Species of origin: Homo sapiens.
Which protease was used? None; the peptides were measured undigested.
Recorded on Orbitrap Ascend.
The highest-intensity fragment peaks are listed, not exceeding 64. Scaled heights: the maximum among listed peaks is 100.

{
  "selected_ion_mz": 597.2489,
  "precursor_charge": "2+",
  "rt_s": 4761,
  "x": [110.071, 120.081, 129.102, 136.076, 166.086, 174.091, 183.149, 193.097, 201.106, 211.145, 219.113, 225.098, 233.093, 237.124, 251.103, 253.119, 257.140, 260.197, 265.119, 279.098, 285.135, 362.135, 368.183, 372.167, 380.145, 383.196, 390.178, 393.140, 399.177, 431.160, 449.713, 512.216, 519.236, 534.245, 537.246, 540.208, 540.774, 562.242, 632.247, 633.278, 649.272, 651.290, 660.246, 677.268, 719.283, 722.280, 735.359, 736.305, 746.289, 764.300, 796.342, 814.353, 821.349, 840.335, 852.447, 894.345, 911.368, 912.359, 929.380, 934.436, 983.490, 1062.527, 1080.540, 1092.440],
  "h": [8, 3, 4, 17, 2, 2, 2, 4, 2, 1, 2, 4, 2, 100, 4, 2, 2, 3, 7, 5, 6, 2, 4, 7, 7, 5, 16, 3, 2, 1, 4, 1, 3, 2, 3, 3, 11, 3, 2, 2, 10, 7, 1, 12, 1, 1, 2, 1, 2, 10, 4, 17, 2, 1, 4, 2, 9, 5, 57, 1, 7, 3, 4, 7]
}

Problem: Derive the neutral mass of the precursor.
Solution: Take the m/z, subtract 1.00728, multiply what remains by 2, and you get 1192.483 Da.

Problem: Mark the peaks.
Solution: y1 166.086; y2 253.119; y3 390.178; y4 537.246; y5 651.290; y6 814.353; y7 929.380; y8 1092.440; b2 265.119; b3 380.145; y3-H2O 372.167; y4-H2O 519.236; y5-H2O 633.278; y6-H2O 796.342; y7-H2O 911.368; y7-NH3 912.359; b3-H2O 362.135; a2 237.124; internal HS 225.098; internal YD-CO 251.103; internal FH-CO 257.140; internal YD 279.098; internal FH 285.135; internal DYN 393.140; internal NFH 399.177; internal DYNF 540.208; internal YNFH 562.242; Imm-H 110.071; Imm-F 120.081; Imm-Y 136.076

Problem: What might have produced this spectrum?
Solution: TYDYNFHSF
Reliability: 0.99
Runners-up: none